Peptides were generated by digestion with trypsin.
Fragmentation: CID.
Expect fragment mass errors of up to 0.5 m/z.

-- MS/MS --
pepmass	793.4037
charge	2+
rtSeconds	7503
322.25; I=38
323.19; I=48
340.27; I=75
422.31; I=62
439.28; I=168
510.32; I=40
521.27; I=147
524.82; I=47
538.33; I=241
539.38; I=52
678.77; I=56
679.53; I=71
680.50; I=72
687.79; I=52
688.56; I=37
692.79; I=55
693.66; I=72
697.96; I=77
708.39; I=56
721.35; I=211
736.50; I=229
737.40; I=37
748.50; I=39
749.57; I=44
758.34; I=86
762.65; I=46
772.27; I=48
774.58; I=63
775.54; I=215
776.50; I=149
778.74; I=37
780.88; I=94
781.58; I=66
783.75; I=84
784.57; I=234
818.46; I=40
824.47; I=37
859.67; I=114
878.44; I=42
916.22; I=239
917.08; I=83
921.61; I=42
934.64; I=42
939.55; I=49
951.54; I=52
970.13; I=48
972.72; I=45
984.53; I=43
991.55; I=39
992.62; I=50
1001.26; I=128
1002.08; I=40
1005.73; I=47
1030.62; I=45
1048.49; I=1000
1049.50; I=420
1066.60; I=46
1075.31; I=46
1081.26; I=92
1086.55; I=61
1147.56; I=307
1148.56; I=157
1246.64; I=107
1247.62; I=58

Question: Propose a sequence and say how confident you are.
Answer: NPQVVPGWGDLFEK (firm, 99%)

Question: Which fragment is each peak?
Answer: 708.39 is y6+ | 951.54 is y8+ | 1048.49 is y9+ | 524.82 is y9++ | 1147.56 is y10+ | 1246.64 is y11+ | 736.50 is y13++ | 340.27 is b3+ | 439.28 is b4+ | 538.33 is b5+ | 878.44 is b8+ | 322.25 is b3-H2O+ | 323.19 is b3-NH3+ | 422.31 is b4-NH3+ | 521.27 is b5-NH3+ | 510.32 is a5+ | 784.57 is precursor-H2O++ | 539.38 is b5+ 13C | 1049.50 is y9+ 13C | 1148.56 is y10+ 13C | 1247.62 is y11+ 13C

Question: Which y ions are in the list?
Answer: y6, y8, y9, y10, y11 and y13.

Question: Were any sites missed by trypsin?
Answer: No, none.

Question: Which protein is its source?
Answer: Solute carrier family 13 member 3 (A0A8W8KA96), residues 371 to 384; number of other genes with the same peptide: 1.

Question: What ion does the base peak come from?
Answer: What appears at m/z 1048.49 is y9+, namely the last 9 residues (PGWGDLFEK), charge 1+.